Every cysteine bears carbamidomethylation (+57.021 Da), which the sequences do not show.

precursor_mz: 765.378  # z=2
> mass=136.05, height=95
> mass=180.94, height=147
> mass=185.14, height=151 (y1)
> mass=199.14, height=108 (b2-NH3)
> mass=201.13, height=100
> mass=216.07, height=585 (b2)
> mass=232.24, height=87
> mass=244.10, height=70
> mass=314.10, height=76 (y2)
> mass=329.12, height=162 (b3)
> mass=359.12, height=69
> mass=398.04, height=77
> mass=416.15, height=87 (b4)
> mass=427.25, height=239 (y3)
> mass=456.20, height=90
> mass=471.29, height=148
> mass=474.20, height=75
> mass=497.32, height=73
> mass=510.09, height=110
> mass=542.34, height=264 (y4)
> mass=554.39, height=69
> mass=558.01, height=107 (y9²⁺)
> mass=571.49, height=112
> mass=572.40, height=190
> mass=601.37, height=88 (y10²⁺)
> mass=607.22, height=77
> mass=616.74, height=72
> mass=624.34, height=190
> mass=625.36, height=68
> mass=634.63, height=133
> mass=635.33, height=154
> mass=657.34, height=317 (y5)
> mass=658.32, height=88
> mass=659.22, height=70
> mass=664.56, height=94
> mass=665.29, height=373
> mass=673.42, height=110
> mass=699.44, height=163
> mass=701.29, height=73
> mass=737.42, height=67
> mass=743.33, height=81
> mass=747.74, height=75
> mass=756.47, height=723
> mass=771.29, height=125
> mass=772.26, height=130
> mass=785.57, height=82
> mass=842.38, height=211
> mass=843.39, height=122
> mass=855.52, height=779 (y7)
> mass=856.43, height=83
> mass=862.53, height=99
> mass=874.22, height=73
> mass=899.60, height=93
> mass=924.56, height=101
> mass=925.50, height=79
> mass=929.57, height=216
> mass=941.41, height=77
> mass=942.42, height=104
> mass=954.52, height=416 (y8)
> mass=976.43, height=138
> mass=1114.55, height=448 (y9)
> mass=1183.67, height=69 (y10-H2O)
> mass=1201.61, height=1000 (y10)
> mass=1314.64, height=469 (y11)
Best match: SQLSCVVVDDIER[Label:13C(6)15N(4)]
Confidence in the match: high, 99%
PTMs: a heavy SILAC label on R13 | Chemical formula: C56[13C]6H106N14[15N]4O24S | Theoretical neutral mass: 1528.7431 Da | Explained intensity: 48% | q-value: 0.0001 | Protein match: Vesicle-fusing ATPase (NSF, P46459) | Precursor neutral mass: 1528.741 Da | Order taken from the database: S1-Q2

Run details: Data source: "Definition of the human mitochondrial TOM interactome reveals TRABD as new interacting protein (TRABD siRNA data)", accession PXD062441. Organism(s): Homo sapiens. Sample details: strain: HEK293 Flp-In T-REx; material: whole cell lysate; medium: SILAC DMEM high glucose with 10% dialyzed FBS; time: 72 h after siRNA transfection; silac mix: TRABD siRNA versus non-targeting siRNA. Proteolysis was carried out with trypsin. Acquisition details: instrument Orbitrap Ascend, fragmentation HCD. Fragment m/z values are accurate only to about 0.5.